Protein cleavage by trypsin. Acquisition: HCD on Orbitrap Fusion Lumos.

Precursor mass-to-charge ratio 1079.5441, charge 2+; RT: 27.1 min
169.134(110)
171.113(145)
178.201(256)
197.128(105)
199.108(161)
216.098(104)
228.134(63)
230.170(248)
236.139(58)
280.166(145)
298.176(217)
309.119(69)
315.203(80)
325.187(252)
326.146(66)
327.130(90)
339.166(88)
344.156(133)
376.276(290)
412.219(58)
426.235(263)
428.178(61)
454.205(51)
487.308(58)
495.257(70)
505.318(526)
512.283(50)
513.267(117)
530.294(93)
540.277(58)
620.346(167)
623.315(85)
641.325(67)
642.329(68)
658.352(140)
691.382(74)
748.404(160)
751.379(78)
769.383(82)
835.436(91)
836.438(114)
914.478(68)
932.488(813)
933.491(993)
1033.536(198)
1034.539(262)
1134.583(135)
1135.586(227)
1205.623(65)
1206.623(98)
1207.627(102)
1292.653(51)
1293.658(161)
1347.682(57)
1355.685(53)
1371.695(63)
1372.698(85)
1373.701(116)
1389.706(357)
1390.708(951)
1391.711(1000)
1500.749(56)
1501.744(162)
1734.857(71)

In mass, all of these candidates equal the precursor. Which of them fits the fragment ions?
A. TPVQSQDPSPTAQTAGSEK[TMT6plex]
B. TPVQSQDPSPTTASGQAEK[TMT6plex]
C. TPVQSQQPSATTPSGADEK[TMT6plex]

TPVQSQQPSATTPSGADEK[TMT6plex], option C. b and y ions matched: 7 for A, 7 for B and 18 for C.

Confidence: 99%
Marked peaks: internal PV-CO 169.134, a_2 171.113, internal PV 197.128, b_2 199.108, internal QS 216.098, internal VQ 228.134, cleaved tag 230.170, b_3-H2O 280.166, b_3 298.176, internal PVQ 325.187, internal QSQ-H2O 326.146, internal QSQ 344.156, y_1 376.276, internal PVQS 412.219, b_4 426.235, internal PSGAD 428.178, y_2-H2O 487.308, b_5-H2O 495.257, y_2 505.318, b_5 513.267, internal PVQSQ 540.277, y_3 620.346, b_6-H2O 623.315, b_6 641.325, y_4 691.382, y_5 748.404, b_7-H2O 751.379, b_7 769.383, y_6 835.436, y_7-H2O 914.478, y_7 932.488, y_8 1033.536, y_9 1134.583, y_10 1205.623, y_11 1292.653, y_12-H2O 1371.695, y_12-H2O M+1 1372.698, y_12-H2O M+2 1373.701, y_12 1389.706, y_13-NH3 1500.749